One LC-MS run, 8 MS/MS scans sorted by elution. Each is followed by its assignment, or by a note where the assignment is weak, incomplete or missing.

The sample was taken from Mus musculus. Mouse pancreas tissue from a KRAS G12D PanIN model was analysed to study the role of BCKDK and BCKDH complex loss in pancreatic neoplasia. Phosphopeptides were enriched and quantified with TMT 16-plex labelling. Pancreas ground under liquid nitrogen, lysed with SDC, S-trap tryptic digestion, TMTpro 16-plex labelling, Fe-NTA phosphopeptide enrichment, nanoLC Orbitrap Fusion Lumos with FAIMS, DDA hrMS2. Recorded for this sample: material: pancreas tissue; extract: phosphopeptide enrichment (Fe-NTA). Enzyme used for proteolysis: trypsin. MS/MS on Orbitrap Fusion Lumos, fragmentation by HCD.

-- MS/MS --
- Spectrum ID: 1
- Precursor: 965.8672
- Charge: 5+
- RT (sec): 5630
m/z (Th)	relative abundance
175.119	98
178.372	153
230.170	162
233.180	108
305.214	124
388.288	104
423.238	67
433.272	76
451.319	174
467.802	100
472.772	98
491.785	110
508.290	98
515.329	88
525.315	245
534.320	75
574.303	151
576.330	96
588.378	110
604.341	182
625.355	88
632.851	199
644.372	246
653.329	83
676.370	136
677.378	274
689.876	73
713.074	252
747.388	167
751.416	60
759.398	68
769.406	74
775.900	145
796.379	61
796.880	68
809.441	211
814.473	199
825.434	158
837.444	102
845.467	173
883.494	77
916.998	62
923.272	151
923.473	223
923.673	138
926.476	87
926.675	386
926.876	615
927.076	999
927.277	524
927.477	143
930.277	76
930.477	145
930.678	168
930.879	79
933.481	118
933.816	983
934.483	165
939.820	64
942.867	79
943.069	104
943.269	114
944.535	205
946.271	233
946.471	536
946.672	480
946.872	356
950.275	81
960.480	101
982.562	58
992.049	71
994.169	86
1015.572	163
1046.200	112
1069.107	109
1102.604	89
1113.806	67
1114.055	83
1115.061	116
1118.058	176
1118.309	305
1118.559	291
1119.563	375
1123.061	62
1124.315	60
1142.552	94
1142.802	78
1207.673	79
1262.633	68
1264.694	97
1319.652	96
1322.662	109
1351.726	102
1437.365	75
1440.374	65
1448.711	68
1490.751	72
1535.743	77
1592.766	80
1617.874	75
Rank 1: [TMTpro]-QK[TMTpro]S[Phospho]DAEEDGVTGS[Phospho]QDEEDSK[TMTpro]PK[TMTpro]AEEDEILNR
Estimated confidence: favoured
Runners-up: [TMTpro]-QK[TMTpro]S[Phospho]DAEEDGVT[Phospho]GSQDEEDSK[TMTpro]PK[TMTpro]AEEDEILNR (outside chance)
The fragments leave the site open.
Source protein: Calnexin (Canx, P35564) | Precursor neutral mass: 4824.300 Da
Assignments (best match): 175.119 y1; 305.214 whole tag; 433.272 b1; 467.802 b3-H3PO4^2+; 515.329 y4; 525.315 b4-H3PO4^2+; 574.303 b4^2+; 625.355 b6-H3PO4^2+; 644.372 y5; 689.876 b7-H3PO4^2+; 713.074 y13^3+; 747.388 b8-H3PO4^2+; 751.416 y14^3+; 759.398 y6; 775.900 b9-H3PO4^2+; 796.379 b8^2+; 796.880 b8^2+ isotope; 809.441 y11^2+; 825.434 b10-H3PO4^2+; 837.444 y16^3+; 946.271 p-H3PO4^5+; 946.471 p-H3PO4^5+ isotope; 946.672 p-H3PO4^5+ 2nd isotope; 946.872 p-H3PO4^5+ 3rd isotope; 1069.107 y13^2+; 1490.751 y21-H3PO4^2+; 1617.874 y11

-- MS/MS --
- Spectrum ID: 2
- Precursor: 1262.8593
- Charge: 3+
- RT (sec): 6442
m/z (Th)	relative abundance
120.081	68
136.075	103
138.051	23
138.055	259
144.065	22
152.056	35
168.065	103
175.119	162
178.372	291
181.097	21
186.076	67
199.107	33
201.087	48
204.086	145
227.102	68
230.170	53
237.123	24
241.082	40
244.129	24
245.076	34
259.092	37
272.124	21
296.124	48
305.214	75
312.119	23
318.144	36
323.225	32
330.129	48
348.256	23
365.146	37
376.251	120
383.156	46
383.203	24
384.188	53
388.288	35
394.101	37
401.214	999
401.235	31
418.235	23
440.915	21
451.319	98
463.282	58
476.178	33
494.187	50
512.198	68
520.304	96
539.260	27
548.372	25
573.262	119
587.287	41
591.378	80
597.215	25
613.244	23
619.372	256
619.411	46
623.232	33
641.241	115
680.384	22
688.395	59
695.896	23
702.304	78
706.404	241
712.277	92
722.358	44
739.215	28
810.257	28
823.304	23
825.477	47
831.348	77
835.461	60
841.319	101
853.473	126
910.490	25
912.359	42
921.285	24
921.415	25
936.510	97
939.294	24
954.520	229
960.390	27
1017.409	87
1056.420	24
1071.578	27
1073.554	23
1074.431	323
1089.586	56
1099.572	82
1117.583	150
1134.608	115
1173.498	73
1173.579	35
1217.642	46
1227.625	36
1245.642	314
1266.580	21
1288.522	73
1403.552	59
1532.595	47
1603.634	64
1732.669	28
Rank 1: [TMTpro]-ASGVSFTYQPES[Phospho]SEEAEAEDDVGGEEEGDPER
Estimated confidence: uncertain
Runners-up: [TMTpro]-ASGVSFTYQPESS[Phospho]EEAEAEDDVGGEEEGDPER (uncertain)
The fragments leave the site open.
Source protein: Glutamate rich 1 (Erich1, E9PY43) | Precursor neutral mass: 3785.556 Da
Assignments (best match): 120.081 immonium F; 136.075 immonium Y; 175.119 y1; 199.107 internal PE-CO; 201.087 internal EA; 227.102 internal PE; 241.082 internal EE-H2O; 244.129 internal SGV; 245.076 internal ED; 259.092 internal EE; 272.124 internal AEA; 305.214 whole tag; 312.119 internal EEA-H2O; 330.129 internal EEA; 348.256 a1; 376.251 b1; 383.203 y3-H2O; 384.188 y3-NH3; 394.101 internal PES[Phospho]; 401.214 y3; 463.282 b2; 520.304 b3; 573.262 y5; 591.378 a4; 619.372 b4; 688.395 b5-H2O; 702.304 y6; 706.404 b5; 739.215 internal PES[Phospho]SEE; 825.477 a6; 831.348 y7; 835.461 b6-H2O; 853.473 b6; 936.510 b7-H2O; 954.520 b7; 960.390 y8; 1017.409 y9; 1056.420 y10-H2O; 1074.431 y10; 1089.586 a8; 1099.572 b8-H2O; 1117.583 b8; 1173.498 y11; 1217.642 a9; 1227.625 b9-H2O; 1245.642 b9; 1288.522 y12; 1403.552 y13; 1532.595 y14; 1603.634 y15; 1732.669 y16

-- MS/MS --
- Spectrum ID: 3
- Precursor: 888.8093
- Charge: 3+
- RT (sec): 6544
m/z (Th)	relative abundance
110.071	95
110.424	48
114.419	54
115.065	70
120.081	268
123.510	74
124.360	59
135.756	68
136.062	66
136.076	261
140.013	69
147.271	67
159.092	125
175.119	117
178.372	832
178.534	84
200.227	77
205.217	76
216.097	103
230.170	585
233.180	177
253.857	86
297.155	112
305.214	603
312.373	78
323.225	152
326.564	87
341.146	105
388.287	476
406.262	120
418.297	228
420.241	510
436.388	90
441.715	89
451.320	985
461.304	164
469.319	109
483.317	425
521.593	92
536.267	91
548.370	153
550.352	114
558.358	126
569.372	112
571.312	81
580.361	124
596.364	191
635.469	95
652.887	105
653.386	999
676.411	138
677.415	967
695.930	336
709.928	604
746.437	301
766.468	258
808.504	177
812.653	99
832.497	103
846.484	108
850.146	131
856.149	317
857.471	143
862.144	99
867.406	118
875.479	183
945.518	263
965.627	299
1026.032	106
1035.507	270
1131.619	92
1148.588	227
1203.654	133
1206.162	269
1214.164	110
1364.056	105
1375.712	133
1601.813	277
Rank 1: [TMTpro]-DLK[TMTpro]PENILC[Carbamidomethyl]ES[Phospho]PEK[TMTpro]
Estimated confidence: secure
PTMs: a TMTpro tag on the N-terminus, a TMTpro tag on K3, carbamidomethylation on C9, phosphorylation on S11 and a TMTpro tag on K14 | Molecular formula: C95[13C]21H194N21[15N]6O38PS | Calculated mass: 2663.4063 Da | Mass error: -0.1 ppm | Intensity explained: 50% | Source protein: MAP kinase-interacting serine/threonine-protein kinase 1 (Mknk1, O08605) | Precursor neutral mass: 2663.406 Da | Order not shown by the fragments: L2-K3, P4-E5, E10-S11
Assignments: 305.214 whole tag; 341.146 internal PEN; 420.241 b1; 451.320 y1; 483.317 b3^2+; 580.361 y2; 596.364 b5^2+; 653.386 b6^2+; 677.415 y3; 709.928 b7^2+; 746.437 y4-H3PO4; 766.468 b8^2+; 846.484 b9^2+; 856.149 p-H3PO4^3+; 875.479 y5-H3PO4; 945.518 b11-H3PO4^2+; 965.627 b3; 1035.507 y6-H3PO4; 1148.588 y7-H3PO4; 1375.712 y9-H3PO4; 1601.813 y11-H3PO4

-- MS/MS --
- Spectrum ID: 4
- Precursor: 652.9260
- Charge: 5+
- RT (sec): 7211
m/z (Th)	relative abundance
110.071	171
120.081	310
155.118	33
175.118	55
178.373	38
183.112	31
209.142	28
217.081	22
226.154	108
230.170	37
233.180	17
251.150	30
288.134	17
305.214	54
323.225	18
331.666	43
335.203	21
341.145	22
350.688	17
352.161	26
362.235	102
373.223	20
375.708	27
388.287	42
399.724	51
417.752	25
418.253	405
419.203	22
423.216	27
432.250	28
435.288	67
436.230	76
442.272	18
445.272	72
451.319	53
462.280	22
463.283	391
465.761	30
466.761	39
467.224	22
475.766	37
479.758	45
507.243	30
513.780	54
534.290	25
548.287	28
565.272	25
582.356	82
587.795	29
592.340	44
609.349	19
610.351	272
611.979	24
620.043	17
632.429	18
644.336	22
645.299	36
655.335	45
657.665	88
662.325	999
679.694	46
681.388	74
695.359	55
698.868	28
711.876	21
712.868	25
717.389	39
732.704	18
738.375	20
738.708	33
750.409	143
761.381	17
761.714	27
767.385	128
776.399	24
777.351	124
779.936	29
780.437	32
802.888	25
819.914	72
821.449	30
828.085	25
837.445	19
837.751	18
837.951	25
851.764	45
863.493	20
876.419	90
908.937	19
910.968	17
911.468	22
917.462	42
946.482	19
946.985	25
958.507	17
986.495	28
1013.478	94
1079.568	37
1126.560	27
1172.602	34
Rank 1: [TMTpro]-GTFAS[Phospho]LSELHC[Carbamidomethyl]DK[TMTpro]LHVDPENFR
Estimated confidence: secure
PTMs: a TMTpro tag on the N-terminus, phosphorylation on S5, carbamidomethylation on C11 and a TMTpro tag on K13 | Molecular formula: C128[13C]14H221N34[15N]4O45PS | Calculated mass: 3259.5982 Da | Mass error: -1.4 ppm | Intensity explained: 67% | Precursor neutral mass: 3259.594 Da | Order not shown by the fragments: S5-L6, N20-F21
Assignments: 110.071 immonium H; 120.081 immonium F; 175.118 y1; 217.081 internal SE; 251.150 internal LH; 305.214 whole tag; 331.666 y5^2+; 341.145 internal PEN; 352.161 internal HVD; 362.235 b1; 419.203 y3-NH3; 435.288 a2; 436.230 y3; 445.272 b2-H2O; 463.283 b2; 467.224 internal SELH; 507.243 y8^2+; 565.272 y4; 582.356 a3; 592.340 b3-H2O; 610.351 b3; 611.979 y12^3+; 645.299 y5-NH3; 657.665 y13^3+; 662.325 y5; 681.388 b4; 695.359 y14^3+; 738.375 y15^3+; 738.708 y15^3+ isotope; 750.409 b5-H3PO4; 767.385 y16^3+; 777.351 y6; 779.936 y10^2+; 780.437 y10^2+ isotope; 802.888 b12-H3PO4^2+; 821.449 internal C[Carbamidomethyl]DK[TMTpro]L; 837.445 y11^2+; 837.951 y11^2+ isotope; 863.493 b6-H3PO4; 876.419 y7; 917.462 y12^2+; 1013.478 y8; 1079.568 b8-H3PO4; 1126.560 y9

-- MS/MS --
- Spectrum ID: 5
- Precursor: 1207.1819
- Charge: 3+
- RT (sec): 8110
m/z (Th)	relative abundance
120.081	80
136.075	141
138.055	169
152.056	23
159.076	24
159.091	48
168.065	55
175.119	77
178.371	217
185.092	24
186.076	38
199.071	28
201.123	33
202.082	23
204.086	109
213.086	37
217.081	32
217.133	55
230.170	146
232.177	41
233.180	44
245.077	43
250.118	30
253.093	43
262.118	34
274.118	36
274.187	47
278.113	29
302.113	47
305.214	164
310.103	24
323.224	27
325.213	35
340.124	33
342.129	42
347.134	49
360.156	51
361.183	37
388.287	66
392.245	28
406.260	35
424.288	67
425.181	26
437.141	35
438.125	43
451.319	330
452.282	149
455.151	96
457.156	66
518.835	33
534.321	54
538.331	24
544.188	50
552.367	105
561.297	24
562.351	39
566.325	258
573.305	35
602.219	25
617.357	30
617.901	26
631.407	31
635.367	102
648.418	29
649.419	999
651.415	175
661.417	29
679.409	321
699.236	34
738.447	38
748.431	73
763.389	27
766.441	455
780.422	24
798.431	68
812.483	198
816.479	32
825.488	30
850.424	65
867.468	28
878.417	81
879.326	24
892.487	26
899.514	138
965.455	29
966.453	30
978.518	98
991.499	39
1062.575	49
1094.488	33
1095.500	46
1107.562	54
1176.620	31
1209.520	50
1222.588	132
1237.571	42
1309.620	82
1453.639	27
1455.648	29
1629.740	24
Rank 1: [TMTpro]-FNISPDEDSSS[Phospho]YSSNS[Phospho]DFNYSYPTK[TMTpro]
Estimated confidence: outside chance
Runners-up: [TMTpro]-FNISPDEDSSSYSS[Phospho]NS[Phospho]DFNYSYPTK[TMTpro] (outside chance); [TMTpro]-FNISPDEDSSS[Phospho]YS[Phospho]SNSDFNYSYPTK[TMTpro] (outside chance); [TMTpro]-FNISPDEDSSS[Phospho]YSS[Phospho]NSDFNYSYPTK[TMTpro] (outside chance)
The fragments leave the site open.
Precursor neutral mass: 3618.524 Da
Assignments (best match): 120.081 immonium F; 136.075 immonium Y; 185.092 internal SP; 201.123 internal IS; 202.082 internal SN; 213.086 internal PD; 217.081 internal DE-CO; 245.077 internal DE; 250.118 internal NY-CO; 262.118 internal FN; 278.113 internal NY; 305.214 whole tag; 325.213 y3^2+; 342.129 internal PDE; 424.288 a1; 425.181 internal FNY; 451.319 y1; 452.282 b1; 457.156 internal PDED; 538.331 a2; 544.188 internal PDEDS; 552.367 y2; 566.325 b2; 631.407 y3-H2O; 649.419 y3; 651.415 a3; 679.409 b3; 738.447 a4; 748.431 b4-H2O; 766.441 b4; 812.483 y4; 899.514 y5; 978.518 b6; 1062.575 y6; 1107.562 b7; 1176.620 y7; 1222.588 b8; 1309.620 b9

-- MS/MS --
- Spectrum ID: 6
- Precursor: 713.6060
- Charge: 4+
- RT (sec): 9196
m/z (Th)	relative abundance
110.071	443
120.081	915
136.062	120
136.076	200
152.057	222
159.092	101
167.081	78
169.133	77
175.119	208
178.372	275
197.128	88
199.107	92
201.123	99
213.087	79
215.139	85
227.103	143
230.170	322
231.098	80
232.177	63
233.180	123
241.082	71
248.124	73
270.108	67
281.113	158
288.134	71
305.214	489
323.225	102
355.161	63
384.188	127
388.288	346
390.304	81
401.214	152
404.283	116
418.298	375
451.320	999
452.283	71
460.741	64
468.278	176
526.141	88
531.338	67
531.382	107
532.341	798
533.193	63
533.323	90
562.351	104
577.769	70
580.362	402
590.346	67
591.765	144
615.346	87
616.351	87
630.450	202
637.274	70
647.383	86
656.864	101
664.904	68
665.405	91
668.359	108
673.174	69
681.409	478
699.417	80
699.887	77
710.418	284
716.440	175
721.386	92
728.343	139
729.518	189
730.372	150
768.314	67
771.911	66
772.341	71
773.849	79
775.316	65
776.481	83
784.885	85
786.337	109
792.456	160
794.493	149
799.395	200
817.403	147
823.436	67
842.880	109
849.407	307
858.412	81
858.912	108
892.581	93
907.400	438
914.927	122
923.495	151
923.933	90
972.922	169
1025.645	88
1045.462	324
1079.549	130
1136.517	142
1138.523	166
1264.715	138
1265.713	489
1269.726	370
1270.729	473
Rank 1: [TMTpro]-INPYMSS[Phospho]PC[Carbamidomethyl]HIEMILTEK[TMTpro]
Estimated confidence: favoured
Runners-up: [TMTpro]-INPYMS[Phospho]SPC[Carbamidomethyl]HIEMILTEK[TMTpro] (outside chance)
The fragments leave the site open.
Precursor neutral mass: 2850.395 Da
Assignments (best match): 110.071 immonium H; 136.076 immonium Y; 305.214 whole tag; 390.304 a1; 418.298 b1; 451.320 y1; 532.341 b2; 562.351 y2-H2O; 580.362 y2; 637.274 internal PC[Carbamidomethyl]HIE; 681.409 y3; 768.314 internal PC[Carbamidomethyl]HIEM; 776.481 y4-H2O; 786.337 b10^2+; 792.456 b4; 794.493 y4; 842.880 b11^2+; 858.412 b12-H3PO4^2+; 858.912 b12-H3PO4^2+ isotope; 907.400 b12^2+; 923.495 b5; 923.933 b13-H3PO4^2+; 972.922 b13^2+; 1079.549 b7-H3PO4

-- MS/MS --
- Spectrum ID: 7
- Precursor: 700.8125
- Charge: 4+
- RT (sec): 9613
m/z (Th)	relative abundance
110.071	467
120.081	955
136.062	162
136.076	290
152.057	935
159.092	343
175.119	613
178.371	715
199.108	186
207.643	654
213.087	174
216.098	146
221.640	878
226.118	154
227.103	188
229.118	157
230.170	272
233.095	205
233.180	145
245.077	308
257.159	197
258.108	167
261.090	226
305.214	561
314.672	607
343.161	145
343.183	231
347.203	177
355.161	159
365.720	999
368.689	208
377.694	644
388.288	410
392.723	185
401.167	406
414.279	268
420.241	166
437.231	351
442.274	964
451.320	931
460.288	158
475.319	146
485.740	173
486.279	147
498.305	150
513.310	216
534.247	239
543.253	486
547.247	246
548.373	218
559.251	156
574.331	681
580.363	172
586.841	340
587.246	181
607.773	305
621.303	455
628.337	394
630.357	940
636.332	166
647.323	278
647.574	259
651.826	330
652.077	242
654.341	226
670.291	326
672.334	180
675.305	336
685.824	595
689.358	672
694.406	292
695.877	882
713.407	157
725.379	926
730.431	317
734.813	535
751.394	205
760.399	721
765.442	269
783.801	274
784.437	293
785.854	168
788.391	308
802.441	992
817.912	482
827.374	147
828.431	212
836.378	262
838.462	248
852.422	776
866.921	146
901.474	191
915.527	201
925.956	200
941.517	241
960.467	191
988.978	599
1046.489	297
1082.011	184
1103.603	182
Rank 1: [TMTpro]-RHADGS[Phospho]FS[Phospho]DEMSTILDNLATR
Estimated confidence: secure
PTMs: a TMTpro tag on the N-terminus, phosphorylation on S6 and phosphorylation on S8 | Molecular formula: C104[13C]7H181N31[15N]2O45P2S | Calculated mass: 2799.2261 Da | Mass error: -1.9 ppm | Intensity explained: 27% | Source protein: Pro-glucagon (Gcg, P55095) | Precursor neutral mass: 2799.221 Da | Order not shown by the fragments: R1-D4, G5-E10, S12-T13, A19-T20
Assignments: 110.071 immonium H; 120.081 immonium F; 175.119 y1; 221.640 y4-H2O^2+; 305.214 whole tag; 343.161 internal LDN; 347.203 y3; 392.723 b4^2+; 442.274 y4-H2O; 460.288 y4; 574.331 y5; 580.363 b2-H2O; 670.291 b9-H3PO4^2+; 672.334 y6-NH3; 689.358 y6; 734.813 b10-H3PO4^2+; 783.801 b10^2+; 784.437 b4; 802.441 y7; 915.527 y8; 1103.603 y10

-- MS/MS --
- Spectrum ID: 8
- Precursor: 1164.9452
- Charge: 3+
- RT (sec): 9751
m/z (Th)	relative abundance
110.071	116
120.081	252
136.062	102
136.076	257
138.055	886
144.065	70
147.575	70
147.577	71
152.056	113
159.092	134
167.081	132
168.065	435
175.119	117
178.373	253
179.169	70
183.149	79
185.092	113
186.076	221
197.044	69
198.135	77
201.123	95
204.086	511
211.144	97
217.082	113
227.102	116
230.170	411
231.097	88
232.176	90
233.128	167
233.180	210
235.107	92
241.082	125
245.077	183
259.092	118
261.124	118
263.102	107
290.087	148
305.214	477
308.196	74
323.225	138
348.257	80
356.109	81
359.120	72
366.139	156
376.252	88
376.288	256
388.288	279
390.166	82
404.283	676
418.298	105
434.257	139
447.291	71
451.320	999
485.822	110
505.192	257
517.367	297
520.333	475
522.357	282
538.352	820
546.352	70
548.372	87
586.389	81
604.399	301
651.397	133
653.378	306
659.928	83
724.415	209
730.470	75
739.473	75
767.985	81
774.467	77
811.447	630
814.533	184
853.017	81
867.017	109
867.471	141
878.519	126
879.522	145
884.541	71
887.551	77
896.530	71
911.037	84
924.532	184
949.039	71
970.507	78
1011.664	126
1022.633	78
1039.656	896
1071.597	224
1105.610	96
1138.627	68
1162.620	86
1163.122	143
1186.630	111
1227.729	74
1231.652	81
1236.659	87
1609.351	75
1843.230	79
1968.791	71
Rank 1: [TMTpro]-VLSPLRS[Phospho]PPLLGSESPYEDFLSADSK[TMTpro]
Estimated confidence: probable
Runners-up: [TMTpro]-VLSPLRSPPLLGS[Phospho]ESPYEDFLSADSK[TMTpro] (outside chance); [TMTpro]-VLSPLRSPPLLGSES[Phospho]PYEDFLSADSK[TMTpro] (outside chance)
The fragments leave the site open.
PTMs: a TMTpro tag on the N-terminus, phosphorylation on S7 and a TMTpro tag on K26 | Molecular formula: C142[13C]14H249N32[15N]4O51P | Calculated mass: 3491.8086 Da | Mass error: +1.5 ppm | Intensity explained: 51% | Source protein: Microtubule-associated protein 1B (Map1b, P14873) | Precursor neutral mass: 3491.814 Da | Order not shown by the fragments: P4-L5, S7-E18
Assignments (best match): 120.081 immonium F; 136.076 immonium Y; 167.081 internal SP-H2O; 183.149 internal PL-CO; 185.092 internal SP; 201.123 internal LS; 211.144 internal PL; 217.082 internal SE; 233.128 internal PY-CO; 235.107 internal DF-CO; 245.077 internal ED; 261.124 internal PY; 263.102 internal DF; 305.214 whole tag; 308.196 internal PPL; 376.288 a1; 390.166 internal PYE; 404.283 b1; 451.320 y1; 485.822 b6^2+; 505.192 internal PYED; 517.367 b2; 538.352 y2; 586.389 b3-H2O; 604.399 b3; 653.378 y3; 724.415 y4; 730.470 b11-H3PO4^2+; 811.447 y5; 814.533 b5; 867.017 b14-H3PO4^2+; 924.532 y6; 1039.656 b7-H3PO4; 1071.597 y7; 1162.620 b19-H3PO4^2+; 1163.122 b19-H3PO4^2+ isotope; 1186.630 y8